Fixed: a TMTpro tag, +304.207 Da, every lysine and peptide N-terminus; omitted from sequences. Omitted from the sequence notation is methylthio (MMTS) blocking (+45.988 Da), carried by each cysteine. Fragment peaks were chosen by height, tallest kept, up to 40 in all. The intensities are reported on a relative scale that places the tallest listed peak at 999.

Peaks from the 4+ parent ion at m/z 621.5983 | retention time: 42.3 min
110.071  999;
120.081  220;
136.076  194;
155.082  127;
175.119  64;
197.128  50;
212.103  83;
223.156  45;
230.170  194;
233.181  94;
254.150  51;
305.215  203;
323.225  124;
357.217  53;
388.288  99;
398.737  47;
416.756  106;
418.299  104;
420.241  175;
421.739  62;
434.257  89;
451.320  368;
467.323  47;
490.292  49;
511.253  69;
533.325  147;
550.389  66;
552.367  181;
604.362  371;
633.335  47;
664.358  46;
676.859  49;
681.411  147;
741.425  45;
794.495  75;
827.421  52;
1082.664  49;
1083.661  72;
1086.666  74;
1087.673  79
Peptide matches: {"DIAHTPGVAADLSHIETK": "high"}
Error: -1.4 ppm
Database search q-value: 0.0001
Protein: Malate dehydrogenase, mitochondrial (MDH2, P40926)
Protein positions: 57-74
Protein's organism: Homo sapiens
Observed mass: 2482.364 Da
Termini: one end was not made by the enzyme
Order not fixed by the main ion series: P6-D11, L12-H14
Fragment ions: H immonium at 110.07 | b3 at 604.36 | y1 at 451.32 | cleaved tag at 305.22 | y2 at 552.37 | b1 at 420.24 | b2 at 533.33 | y3 at 681.41 | int PG at 155.08 | y4 at 794.50 | int PGVAAD at 511.25 | b5++ at 421.74 | int PGV at 254.15 | b11++ at 676.86 | b4 at 741.43

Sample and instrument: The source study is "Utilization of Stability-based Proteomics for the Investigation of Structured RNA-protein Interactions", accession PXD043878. The sample was obtained from Homo sapiens. Sample details: strain: LNCaP; material: nuclear lysate. Enzymatic digestion was performed using trypsin. Precursors were fragmented using HCD; instrument: Orbitrap Exploris 480.